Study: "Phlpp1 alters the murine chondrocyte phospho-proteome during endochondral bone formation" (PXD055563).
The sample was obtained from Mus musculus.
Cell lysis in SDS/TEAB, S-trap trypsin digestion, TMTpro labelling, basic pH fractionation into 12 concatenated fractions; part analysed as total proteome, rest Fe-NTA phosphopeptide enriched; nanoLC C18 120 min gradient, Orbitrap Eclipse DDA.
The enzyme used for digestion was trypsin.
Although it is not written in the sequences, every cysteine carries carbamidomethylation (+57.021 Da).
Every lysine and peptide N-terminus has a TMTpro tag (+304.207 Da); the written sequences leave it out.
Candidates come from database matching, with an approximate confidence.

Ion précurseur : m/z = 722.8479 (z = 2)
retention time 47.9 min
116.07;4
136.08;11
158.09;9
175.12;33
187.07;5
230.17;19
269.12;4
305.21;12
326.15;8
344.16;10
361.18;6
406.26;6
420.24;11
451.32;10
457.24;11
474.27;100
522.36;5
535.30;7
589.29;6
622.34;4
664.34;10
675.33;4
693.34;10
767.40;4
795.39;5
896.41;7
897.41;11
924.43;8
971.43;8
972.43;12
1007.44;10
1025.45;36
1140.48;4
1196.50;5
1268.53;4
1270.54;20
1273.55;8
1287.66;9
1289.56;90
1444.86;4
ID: DEGSYDLGER
P(correct): 99%
Molecular formula: C54[13C]7H94N14[15N]2O24 | Calculated monoisotopic mass: 1443.6802 Da | Precursor mass error: +0.7 ppm | Bonds covered: 7 of 9 | Protein match: Syndecan-2 (Sdc2, P43407) | Organism: Mus musculus | Observed mass: 1443.681 Da
Peak annotations:
mz,ion
136.08,immonium Y
158.09,y1-NH3
175.12,y1
187.07,internal EG
305.21,tag ion
344.16,y3-NH3
361.18,y3
420.24,b1
457.24,y4-NH3
474.27,y4
589.29,y5
675.33,b4-H2O
693.34,b4
896.41,y8
971.43,b6
1007.44,y9-H2O
1025.45,y9